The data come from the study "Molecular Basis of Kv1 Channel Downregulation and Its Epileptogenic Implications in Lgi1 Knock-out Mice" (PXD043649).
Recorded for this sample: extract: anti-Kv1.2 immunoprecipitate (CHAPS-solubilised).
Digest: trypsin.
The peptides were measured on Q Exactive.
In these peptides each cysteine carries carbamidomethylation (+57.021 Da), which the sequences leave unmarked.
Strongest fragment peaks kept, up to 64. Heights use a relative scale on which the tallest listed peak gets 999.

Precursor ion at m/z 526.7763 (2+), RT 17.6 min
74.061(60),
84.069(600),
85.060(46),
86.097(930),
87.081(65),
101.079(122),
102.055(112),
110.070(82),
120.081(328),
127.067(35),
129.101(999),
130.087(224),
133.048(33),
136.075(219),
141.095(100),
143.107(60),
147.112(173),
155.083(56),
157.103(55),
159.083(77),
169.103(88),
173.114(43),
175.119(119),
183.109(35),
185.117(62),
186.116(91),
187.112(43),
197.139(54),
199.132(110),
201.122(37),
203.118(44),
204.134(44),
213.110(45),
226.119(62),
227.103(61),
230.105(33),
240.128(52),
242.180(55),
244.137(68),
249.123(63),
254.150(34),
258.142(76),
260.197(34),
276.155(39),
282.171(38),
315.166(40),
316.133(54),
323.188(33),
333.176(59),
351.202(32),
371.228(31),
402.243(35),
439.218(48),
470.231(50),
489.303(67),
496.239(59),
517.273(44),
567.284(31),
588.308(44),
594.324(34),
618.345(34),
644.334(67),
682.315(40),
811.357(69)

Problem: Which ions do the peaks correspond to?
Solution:
y1: 147.112
y2: 276.155
y3: 439.218
y5: 682.315
y6: 811.357
b3: 371.228
y1-H2O: 129.101
y1-NH3: 130.087
y2-H2O: 258.142
immonium L/I: 86.097
immonium E: 102.055
immonium Y: 136.075

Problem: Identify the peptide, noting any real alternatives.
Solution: KIEGWYEK
Reliability: 98%
Lower-ranked matches: none found